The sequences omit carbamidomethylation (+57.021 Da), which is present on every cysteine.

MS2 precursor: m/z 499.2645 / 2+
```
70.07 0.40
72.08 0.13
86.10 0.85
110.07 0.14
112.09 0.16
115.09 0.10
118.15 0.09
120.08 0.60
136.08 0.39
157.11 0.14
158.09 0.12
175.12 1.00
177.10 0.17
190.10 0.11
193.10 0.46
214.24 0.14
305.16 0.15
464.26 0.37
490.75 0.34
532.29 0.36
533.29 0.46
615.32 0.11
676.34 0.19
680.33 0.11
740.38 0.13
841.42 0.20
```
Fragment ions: 175.12: y1+, 464.26: y4+, 740.38: y6+, 841.42: y7+, 676.34: b6+, 157.11: y1-H2O+, 158.09: y1-NH3+, 305.16: y2-NH3+, 490.75: precursor-NH3++, 112.09: Imm-R-NH3, 120.08: Imm-F
Putative peptide: RTFEAAFR (99%)
Chemical formula: C45H68N14O12 | Mass error: +0.3 ppm | Matched intensity: 46% | Measured neutral mass: 996.514 Da

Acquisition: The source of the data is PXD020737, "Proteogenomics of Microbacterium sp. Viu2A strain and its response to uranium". Species: Microbacterium sp. Proteins separated briefly by SDS-PAGE, excised as polyacrylamide bands, trypsin-digested; peptides analysed by nanoLC-MS/MS on a Q Exactive HF with a 180-min gradient. Recorded for this sample: strain: Viu2A. The protease here was trypsin. The data come from Q Exactive HF.